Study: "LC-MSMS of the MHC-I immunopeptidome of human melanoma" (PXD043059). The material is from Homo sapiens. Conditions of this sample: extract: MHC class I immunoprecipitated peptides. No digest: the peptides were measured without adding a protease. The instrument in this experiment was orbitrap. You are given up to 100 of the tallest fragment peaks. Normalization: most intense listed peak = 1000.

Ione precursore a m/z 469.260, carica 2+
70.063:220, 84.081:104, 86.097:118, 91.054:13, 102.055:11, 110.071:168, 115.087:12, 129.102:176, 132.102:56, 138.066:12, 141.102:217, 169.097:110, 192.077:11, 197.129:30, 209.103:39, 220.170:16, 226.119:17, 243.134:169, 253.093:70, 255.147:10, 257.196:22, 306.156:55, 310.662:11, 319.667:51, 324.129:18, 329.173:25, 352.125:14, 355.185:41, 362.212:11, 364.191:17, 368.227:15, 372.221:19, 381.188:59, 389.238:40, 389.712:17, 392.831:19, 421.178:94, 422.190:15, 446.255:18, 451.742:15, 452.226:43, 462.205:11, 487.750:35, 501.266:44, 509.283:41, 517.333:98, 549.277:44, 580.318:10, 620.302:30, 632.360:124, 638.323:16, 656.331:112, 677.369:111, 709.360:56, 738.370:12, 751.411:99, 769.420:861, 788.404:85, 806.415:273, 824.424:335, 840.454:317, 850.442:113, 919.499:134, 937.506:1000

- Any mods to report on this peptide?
  Negative.

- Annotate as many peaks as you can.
  132.102 = y1 +L, 389.238 = y3 +KE, 517.333 = y4 +K, 632.360 = y5 +D, 769.420 = y6 +H, 840.454 = y7 +A, 169.097 = b2 +PA, 306.156 = b3 +H, 421.178 = b4 +D, 549.277 = b5 +K, 677.369 = b6 +K, 806.415 = b7 +E, 243.134 = y2-H2O, 751.411 = y6-H2O, 788.404 = b7-H2O, 141.102 = a2, 937.506 = parent, 209.103 = int(AH), 253.093 = int(HD), 257.196 = int(KK), 324.129 = int(AHD), 372.221 = int(DKK), 381.188 = int(HDK), 452.226 = int(AHDK), 501.266 = int(DKKE), 509.283 = int(HDKK), 70.063 = immonium P, 84.081 = immonium K-NH3, 86.097 = immonium L/I, 102.055 = immonium E, 110.071 = immonium H

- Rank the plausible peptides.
  PAHDKKEL - 0.99

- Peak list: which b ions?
  b2, b3, b4, b5, b6 and b7.